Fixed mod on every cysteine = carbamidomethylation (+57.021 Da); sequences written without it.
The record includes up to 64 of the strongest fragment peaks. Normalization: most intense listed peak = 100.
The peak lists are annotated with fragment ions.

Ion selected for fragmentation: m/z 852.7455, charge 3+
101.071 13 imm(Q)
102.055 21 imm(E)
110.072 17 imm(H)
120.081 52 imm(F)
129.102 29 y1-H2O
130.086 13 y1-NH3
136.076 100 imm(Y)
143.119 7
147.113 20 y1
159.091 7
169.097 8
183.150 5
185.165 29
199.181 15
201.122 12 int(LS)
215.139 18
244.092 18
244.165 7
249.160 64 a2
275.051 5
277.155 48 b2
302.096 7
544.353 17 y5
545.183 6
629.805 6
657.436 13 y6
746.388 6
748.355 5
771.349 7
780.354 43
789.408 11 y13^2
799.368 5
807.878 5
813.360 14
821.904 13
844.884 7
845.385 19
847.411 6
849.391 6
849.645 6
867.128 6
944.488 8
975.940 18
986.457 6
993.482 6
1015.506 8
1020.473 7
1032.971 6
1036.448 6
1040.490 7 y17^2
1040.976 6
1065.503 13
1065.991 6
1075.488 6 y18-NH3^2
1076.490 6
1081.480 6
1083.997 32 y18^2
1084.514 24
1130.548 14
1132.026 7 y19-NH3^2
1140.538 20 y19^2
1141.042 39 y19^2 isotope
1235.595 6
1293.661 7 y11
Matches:
* YLLSEEEDHFSEEQYLAAVRK (confidence 90%)
Molecular formula: C114H170N28O39 | Precursor mass error: -1.3 ppm | Matched intensity: 56% | Source protein: Dihydroxyacetone phosphate acyltransferase (GNPAT, O15228) | Protein positions: 586-606 | Protein's organism: Homo sapiens | Observed mass: 2555.215 Da

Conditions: Biological source: Homo sapiens. Sample conditions: method: Q Exactive, LC-MS/MS. Digestion protease: trypsin. Fragmentation mode: HCD.